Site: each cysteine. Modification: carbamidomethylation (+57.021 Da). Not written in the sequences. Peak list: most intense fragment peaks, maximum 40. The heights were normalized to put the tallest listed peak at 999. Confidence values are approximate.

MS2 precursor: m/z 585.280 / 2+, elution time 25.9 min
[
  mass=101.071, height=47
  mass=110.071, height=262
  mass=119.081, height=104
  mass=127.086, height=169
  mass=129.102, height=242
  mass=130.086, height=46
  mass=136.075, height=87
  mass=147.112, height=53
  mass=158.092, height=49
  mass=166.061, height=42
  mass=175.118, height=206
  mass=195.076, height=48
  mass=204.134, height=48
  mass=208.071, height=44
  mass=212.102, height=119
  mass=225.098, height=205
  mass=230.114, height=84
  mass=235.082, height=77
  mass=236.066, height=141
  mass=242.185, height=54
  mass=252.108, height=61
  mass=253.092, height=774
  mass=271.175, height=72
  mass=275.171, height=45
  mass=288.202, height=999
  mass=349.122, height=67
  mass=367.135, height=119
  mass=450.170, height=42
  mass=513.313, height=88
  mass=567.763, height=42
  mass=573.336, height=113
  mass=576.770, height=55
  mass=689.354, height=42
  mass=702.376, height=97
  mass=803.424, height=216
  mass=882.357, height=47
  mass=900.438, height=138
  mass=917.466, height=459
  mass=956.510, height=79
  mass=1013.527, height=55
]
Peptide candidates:
  DHNTEGLDIR (99%)
Modified residues: none; Monoisotopic mass: 1168.5473 Da; Explained intensity: 71%; Cleavages seen: 6 of 9; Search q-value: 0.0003; Precursor neutral mass: 1168.545 Da; Stretches of unproven order: D1-H2, G6-D8
Assignments: immonium H at 110.071 | y_1-NH3 at 158.092 | y_1 at 175.118 | a_2 at 225.098 | b_2-H2O at 235.082 | int HN at 252.108 | b_2 at 253.092 | y_2-NH3 at 271.175 | y_2 at 288.202 | b_3-H2O at 349.122 | b_3 at 367.135 | b_4-H2O at 450.170 | y_5 at 573.336 | parent-NH3++ at 576.770 | y_6 at 702.376 | y_7 at 803.424 | b_8 at 882.357 | y_8-NH3 at 900.438 | y_8 at 917.466

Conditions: Proteins were cut into peptides with trypsin. Spectra were recorded on Q Exactive using HCD fragmentation.